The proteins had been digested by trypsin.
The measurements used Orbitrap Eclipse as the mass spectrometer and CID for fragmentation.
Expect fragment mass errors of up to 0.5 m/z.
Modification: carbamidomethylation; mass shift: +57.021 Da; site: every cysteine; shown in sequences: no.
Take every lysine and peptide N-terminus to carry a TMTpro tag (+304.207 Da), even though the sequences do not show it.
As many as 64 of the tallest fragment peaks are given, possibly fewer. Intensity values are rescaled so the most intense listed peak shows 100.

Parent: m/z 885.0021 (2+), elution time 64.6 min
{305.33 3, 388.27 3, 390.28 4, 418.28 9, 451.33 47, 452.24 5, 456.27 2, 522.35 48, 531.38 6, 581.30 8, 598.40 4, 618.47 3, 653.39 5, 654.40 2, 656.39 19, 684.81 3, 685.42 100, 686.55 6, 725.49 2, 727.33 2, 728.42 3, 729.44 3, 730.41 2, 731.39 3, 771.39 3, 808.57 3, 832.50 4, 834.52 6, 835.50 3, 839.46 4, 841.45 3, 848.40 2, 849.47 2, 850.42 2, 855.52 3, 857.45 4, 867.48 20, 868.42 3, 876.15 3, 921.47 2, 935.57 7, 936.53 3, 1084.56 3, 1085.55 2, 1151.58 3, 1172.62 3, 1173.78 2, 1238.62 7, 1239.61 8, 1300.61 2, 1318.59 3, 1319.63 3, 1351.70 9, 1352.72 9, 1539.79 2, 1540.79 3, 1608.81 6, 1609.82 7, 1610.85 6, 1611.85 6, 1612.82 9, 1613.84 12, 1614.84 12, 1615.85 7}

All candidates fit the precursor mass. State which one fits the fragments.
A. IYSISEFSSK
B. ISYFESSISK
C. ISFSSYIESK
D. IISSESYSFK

D - IISSESYSFK. A count of matched b and y ions gives 6 for A, 4 for B, 4 for C and 15 for D.

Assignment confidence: 99%
Labelled peaks: 390.28 = a1; 418.28 = b1; 451.33 = y1; 452.24 = y1 M+1; 531.38 = b2; 581.30 = y2-17; 598.40 = y2; 618.47 = b3; 685.42 = y3; 686.55 = y3 M+1; 834.52 = b5; 835.50 = b5 M+1; 848.40 = y4; 876.15 = precursor-18^2; 921.47 = b6; 935.57 = y5; 936.53 = y5 M+1; 1084.56 = b7; 1085.55 = b7 M+1; 1151.58 = y7; 1238.62 = y8; 1300.61 = b9-18; 1318.59 = b9; 1319.63 = b9 M+1; 1351.70 = y9; 1352.72 = y9 M+1